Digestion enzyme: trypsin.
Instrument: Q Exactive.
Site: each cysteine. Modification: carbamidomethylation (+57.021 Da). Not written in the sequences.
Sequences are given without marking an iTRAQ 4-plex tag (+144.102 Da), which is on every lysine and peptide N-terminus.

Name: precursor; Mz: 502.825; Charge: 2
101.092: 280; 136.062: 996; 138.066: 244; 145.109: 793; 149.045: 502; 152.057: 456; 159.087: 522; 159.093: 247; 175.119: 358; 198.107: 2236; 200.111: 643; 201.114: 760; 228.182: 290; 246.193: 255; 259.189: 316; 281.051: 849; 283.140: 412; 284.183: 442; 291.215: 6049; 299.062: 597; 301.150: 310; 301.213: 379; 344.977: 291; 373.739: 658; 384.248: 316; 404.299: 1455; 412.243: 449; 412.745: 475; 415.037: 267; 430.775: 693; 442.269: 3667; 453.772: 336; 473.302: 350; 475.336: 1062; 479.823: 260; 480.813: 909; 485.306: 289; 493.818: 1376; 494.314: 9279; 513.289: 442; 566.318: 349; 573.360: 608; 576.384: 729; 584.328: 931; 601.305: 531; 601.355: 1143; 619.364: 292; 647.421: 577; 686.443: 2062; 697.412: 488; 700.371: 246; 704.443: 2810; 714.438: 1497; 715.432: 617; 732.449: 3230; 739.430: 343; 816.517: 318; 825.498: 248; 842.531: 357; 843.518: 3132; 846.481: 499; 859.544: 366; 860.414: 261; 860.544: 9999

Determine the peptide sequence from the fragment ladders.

Precursor m/z 502.825, charge 2+, neutral mass 1003.635 Da.

Beginning at water plus a proton (19.018), read the y ions from the C-terminus:
y1 291.215: +272.197 = K(+144.10)
y2 404.299: +113.084 = L/I
y3 475.336: +71.037 = A
y4 576.384: +101.048 = T
y5 647.421: +71.037 = A
y6 704.443: +57.022 = G
Taking the last y ion from MH+ leaves 300.20 = R with the terminal +144.10

b series, N-terminal end first, starting from the mass of a proton (1.007):
b1 301.213: +300.206 = R with the terminal +144.10
b ion 601.355: +300.142 = a gap consistent with H + Y, or N + W
b ion 714.438: +113.083 = L/I
End of the b ladder to MH+ - H2O: 272.19 = K(+144.10)

Match: RGATAIK, calculated mass 1003.638 Da. Telling L from I takes more than these masses.

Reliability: 0.98
Identified fragments: y1+ +K (291.215) | y2+ +I (404.299) | y3+ +A (475.336) | y4+ +T (576.384) | y5+ +A (647.421) | y6+ +G (704.443) | b1+ +R (301.213) | b5+ (601.355) | b6+ +I (714.438) | b3-NH3+ (412.243) | b4-NH3+ (513.289) | b5-NH3+ (584.328) | b6-NH3+ (697.412) | a5+ (573.360) | a6+ (686.443) | prec-H2O++ (493.818) | prec-NH3++ (494.314) | GATA internal (301.150) | intact tag (145.109)